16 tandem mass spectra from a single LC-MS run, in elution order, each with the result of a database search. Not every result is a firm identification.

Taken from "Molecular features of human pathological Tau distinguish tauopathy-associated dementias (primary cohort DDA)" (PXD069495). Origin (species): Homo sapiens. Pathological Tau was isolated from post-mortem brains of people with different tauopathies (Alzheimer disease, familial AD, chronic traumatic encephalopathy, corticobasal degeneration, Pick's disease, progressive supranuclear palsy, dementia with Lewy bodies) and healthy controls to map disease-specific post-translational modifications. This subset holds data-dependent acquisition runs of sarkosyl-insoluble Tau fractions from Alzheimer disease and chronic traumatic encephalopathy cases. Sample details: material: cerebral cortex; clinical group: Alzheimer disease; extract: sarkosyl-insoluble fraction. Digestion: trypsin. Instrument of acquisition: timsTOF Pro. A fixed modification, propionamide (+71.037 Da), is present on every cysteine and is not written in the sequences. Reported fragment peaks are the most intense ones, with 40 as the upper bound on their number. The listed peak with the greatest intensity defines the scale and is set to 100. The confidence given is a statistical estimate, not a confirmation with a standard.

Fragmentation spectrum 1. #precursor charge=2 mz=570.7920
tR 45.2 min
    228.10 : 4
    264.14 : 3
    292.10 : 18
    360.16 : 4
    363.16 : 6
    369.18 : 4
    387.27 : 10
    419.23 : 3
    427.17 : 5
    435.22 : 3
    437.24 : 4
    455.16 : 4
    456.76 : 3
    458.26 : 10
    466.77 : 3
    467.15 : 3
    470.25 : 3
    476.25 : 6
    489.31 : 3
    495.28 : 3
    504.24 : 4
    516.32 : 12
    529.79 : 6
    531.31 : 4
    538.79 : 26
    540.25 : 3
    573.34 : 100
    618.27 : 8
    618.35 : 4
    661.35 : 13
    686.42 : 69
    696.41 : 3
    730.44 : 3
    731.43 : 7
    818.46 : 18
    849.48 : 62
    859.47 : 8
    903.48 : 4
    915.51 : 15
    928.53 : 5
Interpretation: SGM[Oxidation]YLGELVR (prob. 0.50); or SGM[Oxidation]YLGEIVR (prob. 0.50)
The I/L forms fit the peaks equally well.
Interpreted peaks, assuming the first: y5 (573.34) | y6 (686.42) | y7 (849.48) | p-CH4SO^2 (538.79) | b3 (292.10) | y4 (516.32) | y3 (387.27) | a4 (427.17) | b5-CH4SO (504.24) | b4 (455.16) | b3-CH4SO (228.10)

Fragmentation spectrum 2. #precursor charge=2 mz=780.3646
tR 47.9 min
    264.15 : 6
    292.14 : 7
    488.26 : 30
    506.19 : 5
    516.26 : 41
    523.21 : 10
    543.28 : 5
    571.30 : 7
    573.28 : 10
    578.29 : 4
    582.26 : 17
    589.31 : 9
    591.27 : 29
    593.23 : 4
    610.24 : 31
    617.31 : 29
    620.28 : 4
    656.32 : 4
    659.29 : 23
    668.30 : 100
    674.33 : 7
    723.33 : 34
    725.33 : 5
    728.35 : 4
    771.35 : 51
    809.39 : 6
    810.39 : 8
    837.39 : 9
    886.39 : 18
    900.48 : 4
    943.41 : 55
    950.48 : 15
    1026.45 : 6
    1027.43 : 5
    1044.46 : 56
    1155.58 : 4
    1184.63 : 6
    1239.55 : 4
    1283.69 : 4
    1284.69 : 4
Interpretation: [Glu->pyro-Glu]-ELPGHTGYLSCCR (prob. 0.75)
Interpreted peaks: y11^2 (668.30) | y8 (1044.46) | y7 (943.41) | p-H2O^2 (771.35) | b5 (516.26) | y5 (723.33) | y4 (610.24) | a5 (488.26) | b6 (617.31) | y9^2 (591.27) | y11-H2O^2 (659.29) | y6 (886.39) | y9-H2O^2 (582.26) | b9 (950.48) | y3 (523.21) | a6 (589.31) | b8 (837.39) | b7 (674.33) | internal PGH (292.14) | a8 (809.39) | y8-H2O (1026.45) | y3-NH3 (506.19) | y8-NH3 (1027.43) | y4-NH3 (593.23) | b7-H2O (656.32)

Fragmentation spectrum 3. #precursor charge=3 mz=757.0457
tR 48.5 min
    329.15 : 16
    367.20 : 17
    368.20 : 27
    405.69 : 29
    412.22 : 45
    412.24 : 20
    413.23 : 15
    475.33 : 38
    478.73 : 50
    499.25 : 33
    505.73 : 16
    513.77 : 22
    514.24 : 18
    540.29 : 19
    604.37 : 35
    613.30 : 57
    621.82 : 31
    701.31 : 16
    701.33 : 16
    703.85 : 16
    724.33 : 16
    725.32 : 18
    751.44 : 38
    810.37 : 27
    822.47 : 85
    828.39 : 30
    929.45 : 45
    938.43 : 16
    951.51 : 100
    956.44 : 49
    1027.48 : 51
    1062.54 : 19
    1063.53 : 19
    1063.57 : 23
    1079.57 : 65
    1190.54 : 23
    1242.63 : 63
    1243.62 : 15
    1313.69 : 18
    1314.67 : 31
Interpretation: QT[Dehydrated]TVSNSQQAYQEAFEISKK (prob. 0.40); or QTT[Dehydrated]VSNSQQAYQEAFEISKK (prob. 0.40); or QTTVSNS[Dehydrated]QQAYQEAFEISKK (prob. 0.05)
The fragments leave the site open.
Protein match: 14-3-3 protein beta/alpha (YWHAB, P31946)
Interpreted peaks, assuming the first: y8 (951.51) | y7 (822.47) | y9 (1079.57) | y10 (1242.63) | b6 (613.30) | b10 (1027.48) | b9 (956.44) | y16^2 (929.45) | b4 (412.22) | y4 (475.33) | y6 (751.44) | y5 (604.37) | b5 (499.25) | y10^2 (621.82) | b8 (828.39) | b8-H2O (810.37) | b11 (1190.54) | y9^2 (540.29) | y9-NH3 (1062.54) | y11 (1313.69) | internal QEA (329.15) | b9-H2O (938.43)

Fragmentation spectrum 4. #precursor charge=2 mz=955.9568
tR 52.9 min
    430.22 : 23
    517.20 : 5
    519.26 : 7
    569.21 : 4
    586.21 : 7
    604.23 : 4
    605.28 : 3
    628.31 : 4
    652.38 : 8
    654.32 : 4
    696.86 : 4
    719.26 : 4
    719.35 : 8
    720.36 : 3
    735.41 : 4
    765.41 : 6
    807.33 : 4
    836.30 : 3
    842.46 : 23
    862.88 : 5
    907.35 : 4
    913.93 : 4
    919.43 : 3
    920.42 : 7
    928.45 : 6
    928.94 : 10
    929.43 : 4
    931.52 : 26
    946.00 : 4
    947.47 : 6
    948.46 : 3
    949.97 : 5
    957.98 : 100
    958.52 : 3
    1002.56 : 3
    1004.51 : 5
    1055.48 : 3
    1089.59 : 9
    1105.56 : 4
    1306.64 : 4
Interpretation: AVCM[Oxidation]LSNTTAIAEAW[Oxidation]AR (prob. 0.35)
Interpreted peaks: y3-H2O (430.22) | y6 (719.35) | y16^2 (920.42) | y4 (519.26) | y9 (1004.51) | y10 (1105.56) | y12 (1306.64) | b6-CH4SO (628.31) | b5 (605.28)

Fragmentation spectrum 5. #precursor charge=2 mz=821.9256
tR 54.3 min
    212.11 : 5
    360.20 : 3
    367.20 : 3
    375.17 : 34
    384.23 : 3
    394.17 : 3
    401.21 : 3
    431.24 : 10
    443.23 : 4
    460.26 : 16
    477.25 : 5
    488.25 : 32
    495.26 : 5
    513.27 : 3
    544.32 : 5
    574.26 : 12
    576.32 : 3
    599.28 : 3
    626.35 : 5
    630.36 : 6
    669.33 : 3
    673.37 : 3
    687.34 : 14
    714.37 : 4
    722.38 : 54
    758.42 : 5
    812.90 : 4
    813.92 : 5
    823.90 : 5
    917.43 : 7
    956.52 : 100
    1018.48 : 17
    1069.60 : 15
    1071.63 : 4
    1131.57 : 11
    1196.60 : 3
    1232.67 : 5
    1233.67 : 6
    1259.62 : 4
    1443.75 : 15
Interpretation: AQPNYIPTQQDVLR (prob. 0.90)
PTMs: none
Chemical formula: C72H115N21O23
Mass error: -6.6 ppm
Bond coverage: 6 of 13
Protein match: Guanine nucleotide-binding protein G(i) subunit alpha-1 (GNAI1, P63096)
Peptide ends: one end was not made by the enzyme
Residues the ladder does not order: A1-Q2, P3-N4, P7-T8, Q10-R14
Interpreted peaks: y8 (956.52) | y12^2 (722.38) | internal PNY (375.17) | internal PNYI (488.25) | y12 (1443.75) | y9 (1069.60) | b6 (687.34) | b5 (574.26) | y5 (630.36) | y10 M+1 (1233.67) | y10 (1232.67) | y6 (758.42) | b4-NH3 (394.17) | b6-H2O (669.33)

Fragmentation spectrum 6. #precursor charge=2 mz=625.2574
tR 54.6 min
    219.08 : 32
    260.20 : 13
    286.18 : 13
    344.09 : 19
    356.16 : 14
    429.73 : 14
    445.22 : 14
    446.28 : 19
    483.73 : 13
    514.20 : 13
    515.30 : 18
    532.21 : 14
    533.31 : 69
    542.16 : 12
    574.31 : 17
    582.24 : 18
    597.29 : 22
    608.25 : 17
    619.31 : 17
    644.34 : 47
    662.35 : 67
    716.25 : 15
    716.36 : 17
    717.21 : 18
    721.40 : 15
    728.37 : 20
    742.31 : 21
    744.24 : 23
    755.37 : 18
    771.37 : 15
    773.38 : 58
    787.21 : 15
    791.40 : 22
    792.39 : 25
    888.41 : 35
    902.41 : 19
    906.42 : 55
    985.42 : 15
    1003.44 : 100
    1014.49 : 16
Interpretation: DMD[Dehydrated]DEESWIK (prob. 0.60); or DMDDE[Dehydrated]ESWIK (prob. 0.20)
The fragments leave the site open.
Interpreted peaks, assuming the first: y8 (1003.44) | y4 (533.31) | y5 (662.35) | y6-H2O (773.38) | y7 (906.42) | y5-H2O (644.34) | y7-H2O (888.41) | a2 (219.08) | y6 (791.40) | b3 (344.09) | y3 (446.28) | b6 (717.21) | y4-H2O (515.30) | y8-H2O (985.42) | internal EESW (532.21) | y2 (260.20)

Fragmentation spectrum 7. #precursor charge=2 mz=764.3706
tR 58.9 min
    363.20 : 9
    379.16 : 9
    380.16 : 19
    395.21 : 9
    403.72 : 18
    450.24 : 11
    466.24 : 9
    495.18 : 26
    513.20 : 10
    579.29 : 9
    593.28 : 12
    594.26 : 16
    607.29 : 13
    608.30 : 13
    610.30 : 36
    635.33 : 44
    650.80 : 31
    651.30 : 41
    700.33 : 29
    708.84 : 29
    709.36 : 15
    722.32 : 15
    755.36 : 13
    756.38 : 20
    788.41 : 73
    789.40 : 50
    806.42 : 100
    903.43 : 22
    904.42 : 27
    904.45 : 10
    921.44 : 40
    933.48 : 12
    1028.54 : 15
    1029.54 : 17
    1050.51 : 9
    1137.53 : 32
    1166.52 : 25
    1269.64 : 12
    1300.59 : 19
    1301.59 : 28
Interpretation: GAVYS[Dehydrated]FDPVGSYQR (prob. 0.65); or GAVYSFD[Dehydrated]PVGSYQR (prob. 0.15)
The fragments leave the site open.
Interpreted peaks, assuming the first: y7 (806.42) | y7-H2O (788.41) | y7-NH3 (789.40) | y11^2 M+1 (651.30) | y8 (921.44) | y5 (610.30) | y10 (1137.53) | y11^2 (650.80) | y12^2 (700.33) | y11 M+1 (1301.59) | y8-NH3 (904.42) | y8-H2O (903.43) | y11 (1300.59) | y7^2 (403.72) | b7 (722.32) | y6 (709.36) | p-H2O^2 (755.36) | b6 (607.29) | y7-NH3^2 (395.21) | a6 (579.29) | y3 (466.24) | y9-H2O (1050.51) | internal SYQ (379.16)

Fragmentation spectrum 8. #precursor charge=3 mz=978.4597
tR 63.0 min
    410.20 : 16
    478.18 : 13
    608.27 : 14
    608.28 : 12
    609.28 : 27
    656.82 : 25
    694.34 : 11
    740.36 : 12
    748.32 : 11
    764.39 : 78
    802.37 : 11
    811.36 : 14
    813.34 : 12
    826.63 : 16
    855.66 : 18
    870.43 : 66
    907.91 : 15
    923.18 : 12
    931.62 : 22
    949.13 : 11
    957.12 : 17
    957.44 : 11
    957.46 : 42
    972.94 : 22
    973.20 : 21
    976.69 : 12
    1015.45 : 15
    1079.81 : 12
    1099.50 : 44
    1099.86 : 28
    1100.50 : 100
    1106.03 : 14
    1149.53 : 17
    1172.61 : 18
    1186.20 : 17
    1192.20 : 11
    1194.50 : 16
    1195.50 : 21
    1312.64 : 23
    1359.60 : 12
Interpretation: unidentified

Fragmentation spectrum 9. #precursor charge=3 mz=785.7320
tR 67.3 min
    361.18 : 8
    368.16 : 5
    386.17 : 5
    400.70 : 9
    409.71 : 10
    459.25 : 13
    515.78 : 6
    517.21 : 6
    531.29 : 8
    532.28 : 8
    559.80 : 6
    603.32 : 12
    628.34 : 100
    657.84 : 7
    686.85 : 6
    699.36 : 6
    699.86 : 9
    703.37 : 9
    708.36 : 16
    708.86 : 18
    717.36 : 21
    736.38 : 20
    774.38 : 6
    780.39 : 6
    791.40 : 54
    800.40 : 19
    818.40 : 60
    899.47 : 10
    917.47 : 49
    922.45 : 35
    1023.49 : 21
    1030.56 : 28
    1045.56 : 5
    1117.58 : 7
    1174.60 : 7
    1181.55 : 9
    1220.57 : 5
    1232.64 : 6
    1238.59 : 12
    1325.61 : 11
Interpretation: EFYKHIVLSGGSTMYP[Oxidation]GLPSR (prob. 0.45); or EFYKHIVLSGGSTM[Oxidation]YPGLPSR (prob. 0.35)
The fragments leave the site open.
Interpreted peaks, assuming the first: b6 (818.40) | b7 (917.47) | b8 (1030.56) | b6-H2O (800.40) | b7^2 (459.25) | y12 (1238.59) | y13 (1325.61) | b6^2 (409.71) | b7-H2O (899.47) | b6-H2O^2 (400.70) | y11 (1181.55) | b10 (1174.60) | b9 (1117.58) | b8^2 (515.78) | y12-H2O (1220.57)

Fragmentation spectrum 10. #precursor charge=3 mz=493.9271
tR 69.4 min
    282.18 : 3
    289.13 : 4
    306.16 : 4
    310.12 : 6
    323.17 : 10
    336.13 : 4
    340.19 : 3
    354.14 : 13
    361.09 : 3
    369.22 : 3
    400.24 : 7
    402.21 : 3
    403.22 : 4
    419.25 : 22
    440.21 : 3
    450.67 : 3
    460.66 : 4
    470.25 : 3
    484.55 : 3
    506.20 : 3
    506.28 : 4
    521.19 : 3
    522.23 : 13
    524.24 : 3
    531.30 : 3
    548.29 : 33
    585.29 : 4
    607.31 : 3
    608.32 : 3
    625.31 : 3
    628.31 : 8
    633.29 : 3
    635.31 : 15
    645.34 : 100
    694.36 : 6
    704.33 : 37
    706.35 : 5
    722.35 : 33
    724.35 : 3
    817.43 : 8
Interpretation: DTHPALSIPELMR (prob. 0.99)
PTMs: none
Chemical formula: C64H106N18O20S
Mass error: +2.9 ppm
Bond coverage: 8 of 12
Protein match: Glycogen phosphorylase, brain form (PYGB, P11216)
Peptide ends: one end was not made by the enzyme
Residues the ladder does not order: D1-H3, P4-A5, M12-R13
Interpreted peaks: y5 (645.34) | b7-H2O (704.33) | y4 (548.29) | b7 (722.35) | y3 (419.25) | b6 (635.31) | b3 (354.14) | b5 (522.23) | y5^2 (323.17) | y5-NH3 (628.31) | b8-H2O (817.43) | a7 (694.36) | y2 (306.16) | b3-H2O (336.13) | y2-NH3 (289.13) | internal PALS (369.22) | y3-NH3 (402.21) | internal PAL (282.18) | internal IPE (340.19)

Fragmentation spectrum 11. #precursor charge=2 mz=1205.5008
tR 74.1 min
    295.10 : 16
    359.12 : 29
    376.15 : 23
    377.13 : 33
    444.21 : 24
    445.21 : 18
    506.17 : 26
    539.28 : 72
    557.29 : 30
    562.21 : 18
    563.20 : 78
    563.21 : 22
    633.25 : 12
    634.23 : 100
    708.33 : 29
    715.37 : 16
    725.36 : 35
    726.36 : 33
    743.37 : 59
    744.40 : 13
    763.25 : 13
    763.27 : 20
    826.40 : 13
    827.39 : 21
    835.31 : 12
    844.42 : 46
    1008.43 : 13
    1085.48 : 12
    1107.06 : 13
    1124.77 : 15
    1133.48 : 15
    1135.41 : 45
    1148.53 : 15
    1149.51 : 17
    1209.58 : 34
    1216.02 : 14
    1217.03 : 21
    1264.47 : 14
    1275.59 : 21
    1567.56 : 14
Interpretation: DNLTLWTSDTQGDEAEAGEGGEN[Deamidated] (prob. 0.85)
PTMs: deamidation on N23
Chemical formula: C97H144N26O46
Mass error: +5.9 ppm
Bond coverage: 10 of 22
Protein match: 14-3-3 protein zeta/delta (YWHAZ, P63104)
Residues the ladder does not order: D1-T4, S8-Q11, G12-A15, G20-N23
Interpreted peaks: y7 (634.23) | y6 (563.20) | b5-H2O (539.28) | b6 (743.37) | b7 (844.42) | y12 (1135.41) | b6-H2O (725.36) | y4 (377.13) | b6-NH3 (726.36) | b5 (557.29) | y4-H2O (359.12) | y5 (506.17) | b4 (444.21) | b11 (1275.59) | b7-NH3 (827.39) | y8 (763.27) | a6 (715.37) | b7-H2O (826.40)

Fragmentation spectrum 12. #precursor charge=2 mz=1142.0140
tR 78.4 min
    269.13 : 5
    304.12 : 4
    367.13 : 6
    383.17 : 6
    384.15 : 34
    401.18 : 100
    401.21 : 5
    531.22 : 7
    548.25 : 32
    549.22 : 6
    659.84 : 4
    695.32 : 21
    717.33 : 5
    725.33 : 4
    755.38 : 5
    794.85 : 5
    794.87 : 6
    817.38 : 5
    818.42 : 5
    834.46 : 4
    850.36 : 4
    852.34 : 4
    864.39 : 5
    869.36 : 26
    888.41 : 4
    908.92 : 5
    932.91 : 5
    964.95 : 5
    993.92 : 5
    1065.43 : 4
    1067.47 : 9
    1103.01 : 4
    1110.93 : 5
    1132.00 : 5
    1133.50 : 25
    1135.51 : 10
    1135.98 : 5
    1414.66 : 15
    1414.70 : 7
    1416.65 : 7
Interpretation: QTFTGHESDINAICFFPNGN (prob. 0.90)
PTMs: only the fixed ones
Chemical formula: C100H143N27O33S
Mass error: +3.2 ppm
Bond coverage: 5 of 19
Protein match: Guanine nucleotide-binding protein G(I)/G(S)/G(T) subunit beta-1 (GNB1, P62873)
Peptide ends: one end was not made by the enzyme
Residues the ladder does not order: Q1-I13, N18-N20
Interpreted peaks: y4 (401.18) | y4-NH3 (384.15) | y5 (548.25) | y7 (869.36) | p-NH3^2 (1133.50) | y6 (695.32) | b13 (1414.66) | b19-NH3^2 (1067.47) | y5-NH3 (531.22) | y4-H2O (383.17) | b14^2 (794.85) | internal PNG (269.13) | b16-H2O^2 (932.91) | y7-NH3 (852.34) | y3 (304.12)

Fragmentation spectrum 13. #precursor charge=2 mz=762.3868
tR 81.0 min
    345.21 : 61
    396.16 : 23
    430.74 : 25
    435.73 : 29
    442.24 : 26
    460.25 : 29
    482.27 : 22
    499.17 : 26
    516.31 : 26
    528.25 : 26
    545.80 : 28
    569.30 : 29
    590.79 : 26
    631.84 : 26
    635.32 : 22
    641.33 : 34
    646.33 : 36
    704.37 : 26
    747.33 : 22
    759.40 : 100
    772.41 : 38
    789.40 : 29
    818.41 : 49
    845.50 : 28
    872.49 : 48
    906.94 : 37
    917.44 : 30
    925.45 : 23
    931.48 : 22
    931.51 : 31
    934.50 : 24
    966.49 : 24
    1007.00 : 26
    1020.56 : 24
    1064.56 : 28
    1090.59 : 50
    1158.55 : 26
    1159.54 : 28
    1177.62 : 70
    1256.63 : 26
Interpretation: ACTSAFLLWDPTK (prob. 0.99)
PTMs: only the fixed ones
Chemical formula: C70H106N16O20S
Mass error: +6.6 ppm
Bond coverage: 7 of 12
Protein match: Flavin reductase (NADPH) (BLVRB, P30043)
Peptide ends: one end was not made by the enzyme
Residues the ladder does not order: A1-T3, A5-F6, P11-K13
Interpreted peaks: y6 (759.40) | y10 (1177.62) | y3 (345.21) | y9 (1090.59) | y7 (872.49) | y5 (646.33) | y4 (460.25) | y9^2 (545.80)

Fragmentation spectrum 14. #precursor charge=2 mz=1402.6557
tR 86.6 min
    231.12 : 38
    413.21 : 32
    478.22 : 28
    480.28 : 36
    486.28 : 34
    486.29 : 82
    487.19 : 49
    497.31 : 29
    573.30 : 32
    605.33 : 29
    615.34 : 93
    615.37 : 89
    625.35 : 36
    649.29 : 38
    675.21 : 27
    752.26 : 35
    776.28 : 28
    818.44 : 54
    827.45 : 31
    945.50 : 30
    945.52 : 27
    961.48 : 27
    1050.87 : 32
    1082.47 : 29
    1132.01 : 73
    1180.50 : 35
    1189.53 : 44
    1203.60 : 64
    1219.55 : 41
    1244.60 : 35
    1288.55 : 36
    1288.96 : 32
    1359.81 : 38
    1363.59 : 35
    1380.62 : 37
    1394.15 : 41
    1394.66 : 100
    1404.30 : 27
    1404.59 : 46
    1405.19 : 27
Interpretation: LTVIDTPGFGDQINN[Deamidated]ENCWEPIEK (prob. 0.15); or LTVIDTPGFGDQINNEN[Deamidated]CWEPIEK (prob. 0.15); or LTVIDTPGFGDQIN[Deamidated]NENCWEPIEK (prob. 0.10)
The fragments leave the site open.
Interpreted peaks, assuming the first: y5 (615.34) | y4 (486.29) | y19^2 (1132.01) | y20^2 (1189.53) | p-NH3^2 (1394.15) | b6-H2O (625.35) | y20-H2O^2 (1180.50) | b12 (1244.60)

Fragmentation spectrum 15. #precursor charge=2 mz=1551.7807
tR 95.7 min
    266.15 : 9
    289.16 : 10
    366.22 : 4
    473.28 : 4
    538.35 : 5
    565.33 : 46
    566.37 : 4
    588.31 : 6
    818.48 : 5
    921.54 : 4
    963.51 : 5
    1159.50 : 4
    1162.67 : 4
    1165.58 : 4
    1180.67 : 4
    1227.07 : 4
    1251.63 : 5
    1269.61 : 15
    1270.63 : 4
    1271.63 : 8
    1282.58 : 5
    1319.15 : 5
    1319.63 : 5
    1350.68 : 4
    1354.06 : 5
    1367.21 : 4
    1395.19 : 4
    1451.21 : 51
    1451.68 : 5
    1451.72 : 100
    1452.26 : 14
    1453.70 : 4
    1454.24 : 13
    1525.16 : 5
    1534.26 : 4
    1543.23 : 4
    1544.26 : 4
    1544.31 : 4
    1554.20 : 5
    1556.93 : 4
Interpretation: TVPPAVPGVTFLSGGQSEEEASFNLN[Deamidated]AINR (prob. 0.50)
Interpreted peaks: y28^2 (1451.72) | b6 (565.33) | y24^2 (1269.61) | y2 (289.16) | internal PPA (266.15) | y5 (588.31) | y25^2 (1319.15) | b9 (818.48) | y4 (473.28)

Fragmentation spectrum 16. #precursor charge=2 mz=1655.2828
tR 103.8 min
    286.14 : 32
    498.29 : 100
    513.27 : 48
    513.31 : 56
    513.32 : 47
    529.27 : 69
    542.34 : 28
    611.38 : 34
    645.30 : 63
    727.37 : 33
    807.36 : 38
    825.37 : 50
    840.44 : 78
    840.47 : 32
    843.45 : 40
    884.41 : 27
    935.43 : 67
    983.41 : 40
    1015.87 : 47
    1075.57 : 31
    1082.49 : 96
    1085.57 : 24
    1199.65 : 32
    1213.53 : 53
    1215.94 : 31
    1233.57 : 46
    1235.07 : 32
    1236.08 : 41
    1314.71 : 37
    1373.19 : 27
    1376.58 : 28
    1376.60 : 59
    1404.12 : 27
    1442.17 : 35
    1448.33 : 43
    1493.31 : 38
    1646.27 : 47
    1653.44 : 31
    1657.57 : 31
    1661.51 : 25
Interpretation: VDIVAINDPFIDLNYMVYMFQYDSTHGK selected as M+1 (prob. 0.35); or VDIVAIN[Deamidated]DPFIDLNYMVYMFQYDSTHGK (prob. 0.30); or VDIVAINDPFIDLN[Deamidated]YMVYMFQYDSTHGK (prob. 0.15)
Interpreted peaks, assuming the first: b5 (498.29) | y9 (1082.49) | b8 (840.44) | y5 (529.27) | y8 (935.43) | y11 (1376.60) | y10 (1213.53) | p-NH3^2 (1646.27) | y7 (807.36) | b6 (611.38) | y20^2 (1235.07)